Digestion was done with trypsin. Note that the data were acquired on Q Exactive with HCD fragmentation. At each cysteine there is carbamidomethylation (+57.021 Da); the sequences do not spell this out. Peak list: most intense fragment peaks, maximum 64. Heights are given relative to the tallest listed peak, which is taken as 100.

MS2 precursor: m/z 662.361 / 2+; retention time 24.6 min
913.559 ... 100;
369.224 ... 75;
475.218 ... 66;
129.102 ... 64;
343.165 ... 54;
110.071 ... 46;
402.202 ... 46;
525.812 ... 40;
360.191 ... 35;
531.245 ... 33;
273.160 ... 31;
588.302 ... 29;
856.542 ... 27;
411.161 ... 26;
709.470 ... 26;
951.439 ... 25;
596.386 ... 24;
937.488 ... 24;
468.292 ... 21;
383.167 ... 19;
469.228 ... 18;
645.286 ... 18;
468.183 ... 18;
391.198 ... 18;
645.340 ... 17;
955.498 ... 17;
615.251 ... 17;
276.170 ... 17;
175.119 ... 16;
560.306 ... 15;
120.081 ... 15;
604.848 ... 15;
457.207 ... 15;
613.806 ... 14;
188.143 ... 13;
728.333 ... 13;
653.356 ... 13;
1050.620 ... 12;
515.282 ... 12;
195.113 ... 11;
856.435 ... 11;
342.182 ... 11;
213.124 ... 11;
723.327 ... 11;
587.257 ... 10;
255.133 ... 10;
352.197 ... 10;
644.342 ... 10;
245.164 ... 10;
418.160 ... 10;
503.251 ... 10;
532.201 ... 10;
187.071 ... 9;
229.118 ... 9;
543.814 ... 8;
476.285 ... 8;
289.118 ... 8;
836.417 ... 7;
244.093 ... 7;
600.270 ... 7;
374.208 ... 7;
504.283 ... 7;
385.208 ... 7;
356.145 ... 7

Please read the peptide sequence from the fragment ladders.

Precursor neutral mass is 1322.707 Da (m/z 662.361, charge state 2+).

From the C-terminus, the y series, with water plus one proton (19.018) as its origin:
y1 175.119: +156.101 = R
y3 369.224: +194.105 = maybe P + P
y4 468.292: +99.068 = V
y5 596.386: +128.094 = K
y6 709.470: +113.084 = L/I
y7 856.542: +147.072 = F
y8 913.559: +57.017 = G
y9 1050.620: +137.061 = H
The gap from the last y ion to the whole peptide (MH+) is 273.09, which corresponds to perhaps C(+57.02) + L/I, or S + W (order unknown)

b ladder as read from the N-terminus, with a proton (1.007) as the base:
b(n) 411.161: +410.154 = an unresolved gap
b(n) 468.183: +57.022 = G
b(n) 615.251: +147.068 = F
b(n) 728.333: +113.082 = L/I
b(n) 856.435: +128.102 = K
b(n) 955.498: +99.063 = V
MH+ - H2O - last b ion: 350.21 = an unresolved gap

Reading, N- to C-terminus: <gap 273.09>HGFLKV<gap 194.105>R (unresolved stretches are given as masses). Each L may be isoleucine.

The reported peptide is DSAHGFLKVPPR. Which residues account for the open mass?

273.09 = DSA (calculated 273.096)
194.105 = PP (calculated 194.106)
Whole peptide: calculated 1322.710 Da, measured 1322.707.

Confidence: confident, 99%
Interpreted peaks:
  110.071 imm H
  120.081 imm F
  175.119 y1
  195.113 internal PP
  352.197 y3-NH3
  369.224 y3
  383.167 a4
  411.161 b4
  468.183 b5
  468.292 y4
  525.812 y9++
  587.257 a6
  596.386 y5
  604.848 y11++
  615.251 b6
  653.356 parent-H2O++
  709.470 y6
  728.333 b7
  856.435 b8
  856.542 y7
  913.559 y8
  937.488 b9-H2O
  955.498 b9
  1050.620 y9